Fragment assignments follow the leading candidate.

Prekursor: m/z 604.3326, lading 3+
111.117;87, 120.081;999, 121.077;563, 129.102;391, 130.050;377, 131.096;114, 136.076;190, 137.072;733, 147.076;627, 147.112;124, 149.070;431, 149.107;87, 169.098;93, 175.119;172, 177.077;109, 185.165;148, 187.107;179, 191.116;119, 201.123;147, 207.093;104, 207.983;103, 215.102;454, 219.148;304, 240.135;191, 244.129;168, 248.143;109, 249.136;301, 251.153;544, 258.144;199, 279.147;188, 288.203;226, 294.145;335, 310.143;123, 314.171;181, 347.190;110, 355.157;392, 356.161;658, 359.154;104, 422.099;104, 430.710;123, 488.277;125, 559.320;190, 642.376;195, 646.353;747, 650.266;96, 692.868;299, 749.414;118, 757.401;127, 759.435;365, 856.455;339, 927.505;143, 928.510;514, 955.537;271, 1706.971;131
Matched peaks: 215.102 b_2, 129.102 y_1-18, 856.455 b_8, 692.868 y_13(2+), 955.537 y_9, 258.144 y_2-18, 642.376 y_6, 314.171 b_3, 187.107 a_2, 757.401 y_7, 147.112 y_1, 749.414 y_14(2+), 347.190 y_3
Rank 1: VDVLADDKVVDPVVAEK, probability 99%
Precursor error: +2.0 ppm
Share of listed intensity explained: 21%
Bond coverage: 8 of 16
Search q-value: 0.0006
Taxon: Physcomitrium patens
Order not shown by the fragments: V1-D2, A5-K8, P12-V14, A15-E16

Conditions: The sample analysed here came from Physcomitrium patens. 15N metabolic labelling of protonema, mill homogenisation, SDS extraction, FASP tryptic digestion; nanoLC C18 50 cm gradient on Q Exactive Plus, positive mode, top-12 HCD data-dependent acquisition. Recorded for this sample: material: protonema; treatment: low light; mixed genotypes: wild type background (plastid roGFP2 sensor line) and gr1 knockout. Proteins were subjected to digestion with trypsin. Fragmentation by HCD.